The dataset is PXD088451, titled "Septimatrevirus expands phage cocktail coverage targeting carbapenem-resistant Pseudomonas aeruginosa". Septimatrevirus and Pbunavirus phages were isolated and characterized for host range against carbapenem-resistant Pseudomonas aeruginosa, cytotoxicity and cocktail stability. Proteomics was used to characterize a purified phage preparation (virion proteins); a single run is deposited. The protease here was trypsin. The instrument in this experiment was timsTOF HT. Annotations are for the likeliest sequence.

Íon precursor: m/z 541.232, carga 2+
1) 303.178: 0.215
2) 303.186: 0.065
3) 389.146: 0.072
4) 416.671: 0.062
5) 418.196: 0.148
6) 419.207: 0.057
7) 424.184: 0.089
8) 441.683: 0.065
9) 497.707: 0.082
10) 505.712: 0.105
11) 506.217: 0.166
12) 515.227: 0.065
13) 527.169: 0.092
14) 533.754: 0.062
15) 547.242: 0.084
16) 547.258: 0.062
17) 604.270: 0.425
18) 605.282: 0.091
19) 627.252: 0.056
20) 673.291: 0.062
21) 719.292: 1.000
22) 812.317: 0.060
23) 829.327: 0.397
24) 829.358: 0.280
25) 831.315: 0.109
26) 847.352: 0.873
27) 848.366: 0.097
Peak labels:
719.292	y6
847.352	y7
604.270	y5
829.358	y7-H2O
303.178	y2
505.712	y8 2+
424.184	y7 2+
547.242	y4
Assignment: AYQDGEDQR
Assignment confidence: 99%
Competing matches: nothing close
Explained intensity: 62%; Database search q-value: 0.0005; Neutral mass: 1080.449 Da; Order not shown by the fragments: E6-D7, Q8-R9